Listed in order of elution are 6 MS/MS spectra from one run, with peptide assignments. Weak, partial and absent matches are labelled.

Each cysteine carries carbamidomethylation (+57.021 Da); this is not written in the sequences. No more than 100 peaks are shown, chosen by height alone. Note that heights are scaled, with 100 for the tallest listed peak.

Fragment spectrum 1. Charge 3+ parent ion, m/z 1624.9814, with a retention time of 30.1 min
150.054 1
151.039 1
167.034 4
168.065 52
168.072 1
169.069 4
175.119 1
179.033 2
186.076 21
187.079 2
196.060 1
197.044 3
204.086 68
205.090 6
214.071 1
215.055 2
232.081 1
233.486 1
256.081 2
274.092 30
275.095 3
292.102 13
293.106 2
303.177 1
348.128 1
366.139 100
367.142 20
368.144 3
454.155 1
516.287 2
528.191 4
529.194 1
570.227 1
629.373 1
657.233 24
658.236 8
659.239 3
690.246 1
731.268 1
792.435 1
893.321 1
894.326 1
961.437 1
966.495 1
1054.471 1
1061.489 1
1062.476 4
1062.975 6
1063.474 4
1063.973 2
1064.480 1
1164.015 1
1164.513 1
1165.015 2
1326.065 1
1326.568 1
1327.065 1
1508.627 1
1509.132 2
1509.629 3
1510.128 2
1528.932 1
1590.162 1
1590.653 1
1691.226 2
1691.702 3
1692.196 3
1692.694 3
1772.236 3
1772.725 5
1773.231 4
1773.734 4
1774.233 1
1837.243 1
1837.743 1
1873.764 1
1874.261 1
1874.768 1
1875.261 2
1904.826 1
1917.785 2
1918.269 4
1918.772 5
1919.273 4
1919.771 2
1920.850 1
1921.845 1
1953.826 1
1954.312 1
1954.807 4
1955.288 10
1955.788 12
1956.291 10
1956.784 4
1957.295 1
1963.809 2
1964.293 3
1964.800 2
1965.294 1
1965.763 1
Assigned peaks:
- y1 +R, 175.119
- y4 +NVQ, 516.287
- y5 +L, 629.373
- HexNAc-2H2O oxonium, 168.065
- HexNAc-H2O oxonium, 186.076
- HexNAc oxonium, 204.086
- NeuAc-H2O oxonium, 274.092
- NeuAc oxonium, 292.102
- HexHexNAc oxonium, 366.139
- Hex2HexNAc oxonium, 528.191
- HexHexNAcNeuAc oxonium, 657.233
- Y1++, 1062.476
- Y2++, 1164.015
- HexNAc-2H2O oxonium 13C, 169.069
- HexNAc-H2O oxonium 13C, 187.079
- HexNAc oxonium 13C, 205.090
- NeuAc-H2O oxonium 13C, 275.095
- NeuAc oxonium 13C, 293.106
- HexHexNAc oxonium 13C, 367.142
- HexHexNAc oxonium 13C2, 368.144
- Hex2HexNAc oxonium 13C, 529.194
- HexHexNAcNeuAc oxonium 13C, 658.236
- HexHexNAcNeuAc oxonium 13C2, 659.239
- Y1++ 13C, 1062.975
- Y1++ 13C2, 1063.474
- Y1++ 13C3, 1063.973
- Y2++ 13C, 1164.513
- Y2++ 13C2, 1165.015
Putative IDs: {"QNQCFYNSSYLNVQR plus an N-glycan near 2952 Da; its composition is open": "90%"}
Neutral mass: 4871.922 Da

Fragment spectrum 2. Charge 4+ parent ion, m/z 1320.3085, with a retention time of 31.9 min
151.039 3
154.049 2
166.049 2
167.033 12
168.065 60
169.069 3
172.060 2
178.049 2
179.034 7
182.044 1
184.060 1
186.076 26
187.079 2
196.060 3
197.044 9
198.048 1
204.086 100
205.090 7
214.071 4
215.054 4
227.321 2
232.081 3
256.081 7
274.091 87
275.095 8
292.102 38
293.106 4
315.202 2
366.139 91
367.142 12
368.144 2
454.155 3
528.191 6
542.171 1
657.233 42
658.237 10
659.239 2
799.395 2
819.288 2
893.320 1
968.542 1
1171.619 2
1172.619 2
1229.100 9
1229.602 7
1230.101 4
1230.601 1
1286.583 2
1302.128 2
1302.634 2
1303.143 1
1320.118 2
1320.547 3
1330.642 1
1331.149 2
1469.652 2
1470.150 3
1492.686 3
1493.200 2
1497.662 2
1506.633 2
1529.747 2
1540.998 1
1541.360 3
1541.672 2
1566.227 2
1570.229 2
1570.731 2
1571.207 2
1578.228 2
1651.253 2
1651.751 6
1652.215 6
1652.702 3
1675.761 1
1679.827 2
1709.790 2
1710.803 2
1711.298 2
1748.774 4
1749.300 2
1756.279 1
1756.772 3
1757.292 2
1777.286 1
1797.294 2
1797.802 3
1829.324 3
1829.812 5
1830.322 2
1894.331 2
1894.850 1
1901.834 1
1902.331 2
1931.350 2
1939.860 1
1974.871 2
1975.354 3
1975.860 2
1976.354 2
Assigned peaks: -
Putative IDs: not identified
Neutral mass: 5277.205 Da

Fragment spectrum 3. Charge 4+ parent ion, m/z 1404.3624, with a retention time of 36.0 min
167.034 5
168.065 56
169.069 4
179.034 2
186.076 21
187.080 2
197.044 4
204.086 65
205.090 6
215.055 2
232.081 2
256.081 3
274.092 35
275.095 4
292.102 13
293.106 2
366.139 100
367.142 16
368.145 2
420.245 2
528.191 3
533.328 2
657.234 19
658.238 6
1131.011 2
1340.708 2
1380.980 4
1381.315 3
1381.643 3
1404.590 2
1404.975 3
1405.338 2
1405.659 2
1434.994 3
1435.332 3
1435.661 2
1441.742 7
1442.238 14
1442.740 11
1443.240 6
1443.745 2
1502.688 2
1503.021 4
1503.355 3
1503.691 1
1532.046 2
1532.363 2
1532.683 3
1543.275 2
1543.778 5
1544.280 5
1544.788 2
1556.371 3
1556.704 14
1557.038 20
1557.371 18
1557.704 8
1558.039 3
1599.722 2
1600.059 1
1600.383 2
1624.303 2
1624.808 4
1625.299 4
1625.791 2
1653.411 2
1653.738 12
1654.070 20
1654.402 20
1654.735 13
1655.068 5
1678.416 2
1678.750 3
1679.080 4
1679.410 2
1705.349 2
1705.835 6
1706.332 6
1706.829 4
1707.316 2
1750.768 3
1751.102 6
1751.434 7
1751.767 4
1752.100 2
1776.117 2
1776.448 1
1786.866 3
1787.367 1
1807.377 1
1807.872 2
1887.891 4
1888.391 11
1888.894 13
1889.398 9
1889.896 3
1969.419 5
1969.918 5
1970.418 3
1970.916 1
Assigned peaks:
- y4, 420.245
- y5 +L, 533.328
- HexNAc-2H2O oxonium, 168.065
- HexNAc-H2O oxonium, 186.076
- HexNAc oxonium, 204.086
- NeuAc-H2O oxonium, 274.092
- NeuAc oxonium, 292.102
- HexHexNAc oxonium, 366.139
- Hex2HexNAc oxonium, 528.191
- HexHexNAcNeuAc oxonium, 657.234
- Y1++, 1441.742
- Y2++, 1543.275
- Y3++, 1624.303
- HexNAc-2H2O oxonium 13C, 169.069
- HexNAc-H2O oxonium 13C, 187.080
- HexNAc oxonium 13C, 205.090
- NeuAc-H2O oxonium 13C, 275.095
- NeuAc oxonium 13C, 293.106
- HexHexNAc oxonium 13C, 367.142
- HexHexNAc oxonium 13C2, 368.145
- HexHexNAcNeuAc oxonium 13C, 658.238
- Y1++ 13C, 1442.238
- Y1++ 13C2, 1442.740
- Y1++ 13C3, 1443.240
- Y2++ 13C, 1543.778
- Y2++ 13C2, 1544.280
- Y2++ 13C3, 1544.788
- Y3++ 13C, 1624.808
- Y3++ 13C2, 1625.299
- Y3++ 13C3, 1625.791
Putative IDs: {"MVSHHN[+2935.0368]LTTGATLINEQWLLTTAK": "90%"}
Elemental formula: C230H373N41O117S | Calculated mass: 5613.4219 Da | Intensity explained: 56% | Bond coverage: 2 of 23 | Neutral mass: 5613.420 Da

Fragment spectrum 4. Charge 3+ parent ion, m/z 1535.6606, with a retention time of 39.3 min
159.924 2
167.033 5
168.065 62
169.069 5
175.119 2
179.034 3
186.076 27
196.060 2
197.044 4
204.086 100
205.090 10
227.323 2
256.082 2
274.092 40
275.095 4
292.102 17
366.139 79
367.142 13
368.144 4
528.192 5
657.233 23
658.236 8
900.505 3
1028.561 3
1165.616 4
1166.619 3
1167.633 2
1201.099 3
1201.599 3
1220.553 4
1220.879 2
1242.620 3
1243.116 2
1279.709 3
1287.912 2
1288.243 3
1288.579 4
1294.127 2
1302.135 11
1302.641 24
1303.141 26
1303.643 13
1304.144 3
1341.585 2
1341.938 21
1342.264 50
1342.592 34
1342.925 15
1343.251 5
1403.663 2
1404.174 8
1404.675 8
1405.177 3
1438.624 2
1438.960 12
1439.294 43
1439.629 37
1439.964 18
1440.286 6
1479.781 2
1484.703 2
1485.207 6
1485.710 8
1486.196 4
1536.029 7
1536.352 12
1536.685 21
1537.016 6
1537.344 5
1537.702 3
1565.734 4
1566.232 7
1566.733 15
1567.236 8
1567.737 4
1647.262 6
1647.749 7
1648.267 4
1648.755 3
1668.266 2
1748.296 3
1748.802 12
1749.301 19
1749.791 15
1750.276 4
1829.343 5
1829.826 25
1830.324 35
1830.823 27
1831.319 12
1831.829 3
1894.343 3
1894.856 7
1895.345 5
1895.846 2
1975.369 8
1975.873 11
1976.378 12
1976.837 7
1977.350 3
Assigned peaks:
- y1 +R, 175.119
- y7, 900.505
- y8 +Q, 1028.561
- y9 +H, 1165.616
- HexNAc-2H2O oxonium, 168.065
- HexNAc-H2O oxonium, 186.076
- HexNAc oxonium, 204.086
- NeuAc-H2O oxonium, 274.092
- NeuAc oxonium, 292.102
- HexHexNAc oxonium, 366.139
- Hex2HexNAc oxonium, 528.192
- HexHexNAcNeuAc oxonium, 657.233
- Y1++, 1302.135
- Y3++, 1484.703
- Y4++, 1565.734
- HexNAc-2H2O oxonium 13C, 169.069
- HexNAc oxonium 13C, 205.090
- NeuAc-H2O oxonium 13C, 275.095
- HexHexNAc oxonium 13C, 367.142
- HexHexNAc oxonium 13C2, 368.144
- HexHexNAcNeuAc oxonium 13C, 658.236
- y9 13C, 1166.619
- Y1++ 13C, 1302.641
- Y1++ 13C2, 1303.141
- Y1++ 13C3, 1303.643
- Y3++ 13C, 1485.207
- Y3++ 13C2, 1485.710
- Y4++ 13C, 1566.232
- Y4++ 13C2, 1566.733
- Y4++ 13C3, 1567.236
Putative IDs: {"FN[+2204.7724]LTETSEAEIHQSFQHLLR": "90%"}
Elemental formula: C190H298N36O95 | Calculated mass: 4603.9594 Da | Intensity explained: 46% | Bond coverage: 4 of 19 | Neutral mass: 4603.960 Da

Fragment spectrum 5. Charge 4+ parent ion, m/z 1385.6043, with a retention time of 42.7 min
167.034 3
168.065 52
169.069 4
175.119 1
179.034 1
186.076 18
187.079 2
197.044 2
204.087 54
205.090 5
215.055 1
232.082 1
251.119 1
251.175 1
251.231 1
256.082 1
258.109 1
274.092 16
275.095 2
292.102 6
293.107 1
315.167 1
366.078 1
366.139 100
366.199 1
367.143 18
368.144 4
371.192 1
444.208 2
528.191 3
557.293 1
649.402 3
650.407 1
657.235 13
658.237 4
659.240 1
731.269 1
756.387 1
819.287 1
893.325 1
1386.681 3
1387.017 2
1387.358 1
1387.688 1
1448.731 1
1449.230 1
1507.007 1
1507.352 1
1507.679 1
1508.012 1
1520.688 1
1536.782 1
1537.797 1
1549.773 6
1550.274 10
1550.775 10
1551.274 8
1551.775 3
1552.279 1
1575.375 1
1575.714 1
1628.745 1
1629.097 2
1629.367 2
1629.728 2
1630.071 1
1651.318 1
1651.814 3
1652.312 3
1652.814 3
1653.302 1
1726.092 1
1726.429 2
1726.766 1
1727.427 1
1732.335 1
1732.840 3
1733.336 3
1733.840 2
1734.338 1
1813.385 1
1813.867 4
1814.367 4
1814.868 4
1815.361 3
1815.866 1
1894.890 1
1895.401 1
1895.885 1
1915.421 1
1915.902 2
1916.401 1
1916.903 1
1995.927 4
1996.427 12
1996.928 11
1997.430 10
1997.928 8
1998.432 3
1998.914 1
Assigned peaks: -
Putative IDs: unassigned
Neutral mass: 5538.388 Da

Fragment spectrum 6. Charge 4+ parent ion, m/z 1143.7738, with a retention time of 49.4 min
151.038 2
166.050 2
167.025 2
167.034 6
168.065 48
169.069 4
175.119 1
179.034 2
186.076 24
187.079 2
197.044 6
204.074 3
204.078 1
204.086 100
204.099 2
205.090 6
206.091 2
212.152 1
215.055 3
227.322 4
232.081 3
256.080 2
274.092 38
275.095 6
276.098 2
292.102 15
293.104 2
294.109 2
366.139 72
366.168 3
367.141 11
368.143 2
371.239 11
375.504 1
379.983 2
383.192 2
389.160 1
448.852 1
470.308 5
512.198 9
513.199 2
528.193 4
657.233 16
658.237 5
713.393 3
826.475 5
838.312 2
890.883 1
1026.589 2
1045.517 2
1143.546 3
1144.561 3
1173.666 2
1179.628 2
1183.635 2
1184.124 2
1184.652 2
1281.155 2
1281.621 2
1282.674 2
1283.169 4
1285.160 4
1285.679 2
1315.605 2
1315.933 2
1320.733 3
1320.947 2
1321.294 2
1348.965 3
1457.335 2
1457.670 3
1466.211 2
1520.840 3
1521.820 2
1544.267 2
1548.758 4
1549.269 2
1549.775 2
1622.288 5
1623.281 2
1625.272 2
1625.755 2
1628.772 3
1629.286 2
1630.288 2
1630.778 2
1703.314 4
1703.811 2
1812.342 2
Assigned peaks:
- y1 +R, 175.119
- y3 +PV, 371.239
- y4 +V, 470.308
- y6 +QD, 713.393
- y7 +L, 826.475
- y9 +TV, 1026.589
- y10 +F, 1173.666
- y11 +F, 1320.733
- y13 +SL, 1520.840
- HexNAc-2H2O oxonium, 168.065
- HexNAc-H2O oxonium, 186.076
- HexNAc oxonium, 204.086
- NeuAc-H2O oxonium, 274.092
- NeuAc oxonium, 292.102
- HexHexNAc oxonium, 366.139
- HexHexNAcFuc oxonium, 512.198
- Hex2HexNAc oxonium, 528.193
- HexHexNAcNeuAc oxonium, 657.233
- Y1++, 1183.635
- Y2++, 1285.160
- HexNAc-2H2O oxonium 13C, 169.069
- HexNAc-H2O oxonium 13C, 187.079
- HexNAc oxonium 13C, 205.090
- HexNAc oxonium 13C2, 206.091
- NeuAc-H2O oxonium 13C, 275.095
- NeuAc-H2O oxonium 13C2, 276.098
- NeuAc oxonium 13C, 293.104
- HexHexNAc oxonium 13C, 367.141
- HexHexNAc oxonium 13C2, 368.143
- HexHexNAcFuc oxonium 13C, 513.199
- HexHexNAcNeuAc oxonium 13C, 658.237
Putative IDs: {"VSNQTLSLFFTVLQDVPVR plus an N-glycan near 2409 Da; its composition is open": "90%"}
Neutral mass: 4571.066 Da

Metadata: Sample details: material: plasma. Digested with trypsin. The spectra were recorded with HCD fragmentation.